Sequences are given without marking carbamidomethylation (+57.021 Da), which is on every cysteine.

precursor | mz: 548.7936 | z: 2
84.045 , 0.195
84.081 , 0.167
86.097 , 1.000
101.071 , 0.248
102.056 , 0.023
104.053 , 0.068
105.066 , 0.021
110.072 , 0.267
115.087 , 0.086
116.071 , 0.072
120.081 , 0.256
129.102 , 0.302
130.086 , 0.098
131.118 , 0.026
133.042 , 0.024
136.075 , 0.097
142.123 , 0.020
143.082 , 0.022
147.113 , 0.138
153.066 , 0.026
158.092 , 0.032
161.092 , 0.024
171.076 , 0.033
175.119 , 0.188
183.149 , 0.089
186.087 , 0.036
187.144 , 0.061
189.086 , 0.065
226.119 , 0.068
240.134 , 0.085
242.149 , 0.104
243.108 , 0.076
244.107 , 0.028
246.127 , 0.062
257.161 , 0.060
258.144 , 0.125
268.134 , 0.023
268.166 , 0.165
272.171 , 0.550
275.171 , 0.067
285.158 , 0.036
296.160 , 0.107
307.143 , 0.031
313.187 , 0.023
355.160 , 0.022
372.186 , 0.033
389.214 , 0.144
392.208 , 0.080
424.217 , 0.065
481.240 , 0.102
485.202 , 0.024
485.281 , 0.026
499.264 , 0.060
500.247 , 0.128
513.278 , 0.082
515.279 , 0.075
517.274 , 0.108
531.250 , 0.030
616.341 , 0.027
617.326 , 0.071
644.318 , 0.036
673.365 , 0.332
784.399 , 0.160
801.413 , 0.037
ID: [Gln->pyro-Glu]-QAIQGVQNQK, 99%
Modifications: cyclisation to pyroglutamate on the N-terminus | Elemental formula: C46H77N15O16 | Monoisotopic mass: 1095.5673 Da | Error: +4.9 ppm | Source protein: Alpha-macroglobulin receptor-binding domain-containing protein (DPMN_092859, A0A9D4L2A4) | Taxon: Dreissena polymorpha | Neutral mass: 1095.573 Da
Matched peaks: 147.113 (y1) | 275.171 (y2) | 389.214 (y3) | 517.274 (y4) | 616.341 (y5) | 673.365 (y6) | 801.413 (y7) | 296.160 (b3) | 424.217 (b4) | 481.240 (b5) | 129.102 (y1-H2O) | 130.086 (y1-NH3) | 257.161 (y2-H2O) | 258.144 (y2-NH3) | 372.186 (y3-NH3) | 499.264 (y4-H2O) | 500.247 (y4-NH3) | 784.399 (y7-NH3) | 84.045 (a1) | 268.166 (a3) | 158.092 (QG-CO internal) | 186.087 (QG internal) | 242.149 (IQ internal) | 243.108 (QN internal) | 285.158 (QGV internal) | 313.187 (AIQ internal) | 84.081 (Imm-K-NH3) | 86.097 (Imm-L/I) | 101.071 (Imm-Q)

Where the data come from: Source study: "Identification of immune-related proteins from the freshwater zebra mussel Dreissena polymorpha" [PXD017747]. Source species: Dreissena polymorpha. Digestion protease: trypsin. The measurements were made on Q Exactive HF.